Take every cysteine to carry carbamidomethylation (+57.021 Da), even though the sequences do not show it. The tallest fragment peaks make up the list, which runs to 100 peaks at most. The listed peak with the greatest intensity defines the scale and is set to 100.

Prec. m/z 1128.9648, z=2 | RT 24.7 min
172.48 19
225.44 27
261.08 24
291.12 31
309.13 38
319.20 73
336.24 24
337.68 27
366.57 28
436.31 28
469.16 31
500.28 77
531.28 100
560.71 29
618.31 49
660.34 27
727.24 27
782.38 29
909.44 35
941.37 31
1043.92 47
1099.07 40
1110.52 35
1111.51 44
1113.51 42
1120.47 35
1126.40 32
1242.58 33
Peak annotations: {"291.12": "b3-H2O", "309.13": "b3", "319.20": "y3", "469.16": "b4", "531.28": "y5", "618.31": "y6", "727.24": "b6", "909.44": "y8", "1113.51": "y10", "1120.47": "prec-NH3^2", "1126.40": "b9-H2O", "1242.58": "y11"}
Assignment: GNHCEECKEGFYQSPDATK - high
Modified residues: only the fixed ones
Molecular formula: C93H137N27O35S2
Bonds covered: 9 of 18
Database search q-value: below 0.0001
From protein: Multiple epidermal growth factor-like domains protein 9 (MEGF9, Q9H1U4)
Position in protein: 326-344
Protein's organism: Homo sapiens
Precursor neutral mass: 2255.915 Da

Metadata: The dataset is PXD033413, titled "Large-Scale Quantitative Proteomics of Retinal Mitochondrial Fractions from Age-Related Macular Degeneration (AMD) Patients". The analysed material came from Homo sapiens. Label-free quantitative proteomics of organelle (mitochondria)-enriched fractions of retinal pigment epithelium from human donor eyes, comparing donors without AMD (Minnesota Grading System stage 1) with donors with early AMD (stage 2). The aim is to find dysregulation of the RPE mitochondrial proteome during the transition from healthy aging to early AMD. Conditions of this sample: material: retinal pigment epithelium, organelle-enriched fraction; clinical group: early AMD (Minnesota Grading System stage 2). Proteolysis: trypsin. Source instrument: Orbitrap Fusion Lumos.